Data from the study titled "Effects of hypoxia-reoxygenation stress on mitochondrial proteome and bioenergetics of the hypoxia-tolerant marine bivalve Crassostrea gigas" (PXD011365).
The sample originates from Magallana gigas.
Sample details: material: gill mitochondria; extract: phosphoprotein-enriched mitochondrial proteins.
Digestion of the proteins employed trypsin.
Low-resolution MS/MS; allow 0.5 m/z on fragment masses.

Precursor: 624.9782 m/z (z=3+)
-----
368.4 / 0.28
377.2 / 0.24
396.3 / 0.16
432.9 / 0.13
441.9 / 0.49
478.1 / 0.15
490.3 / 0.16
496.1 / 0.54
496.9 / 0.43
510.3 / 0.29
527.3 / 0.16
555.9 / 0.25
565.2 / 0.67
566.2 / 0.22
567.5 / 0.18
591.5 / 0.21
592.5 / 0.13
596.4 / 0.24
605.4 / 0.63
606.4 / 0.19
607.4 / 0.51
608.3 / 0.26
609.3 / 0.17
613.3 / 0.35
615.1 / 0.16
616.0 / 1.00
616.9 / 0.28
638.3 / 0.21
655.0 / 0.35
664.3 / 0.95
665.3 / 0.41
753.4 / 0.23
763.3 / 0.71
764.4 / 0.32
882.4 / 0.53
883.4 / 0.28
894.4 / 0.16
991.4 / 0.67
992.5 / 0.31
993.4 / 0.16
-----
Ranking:
* RAPANKDEPMVVSESSR: confident
Modified residues: none | Formula: C76H129N25O28S | Theoretical neutral mass: 1871.9160 Da | Share of listed intensity explained: 67% | Backbone bonds with an ion: 10 of 16 | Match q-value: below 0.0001 | Neutral mass: 1871.913 Da | Order not fixed by the main ion series: R1-A4, E14-R17
Peak identities:
m/z 377.2: b7^2+
m/z 396.3: b4
m/z 432.9: b8-H2O^2+
m/z 441.9: b8^2+
m/z 478.1: y4
m/z 490.3: b9^2+
m/z 496.1: y9^2+
m/z 510.3: b5
m/z 555.9: b10^2+
m/z 565.2: y5
m/z 566.2: y5 isotope
m/z 596.4: b11-H2O^2+
m/z 605.4: b11^2+
m/z 638.3: b6
m/z 655.0: b12^2+
m/z 664.3: y6
m/z 665.3: y6 isotope
m/z 753.4: b7
m/z 763.3: y7
m/z 764.4: y7 isotope
m/z 882.4: b8
m/z 883.4: b8 isotope
m/z 894.4: y8
m/z 991.4: y9
m/z 992.5: y9 isotope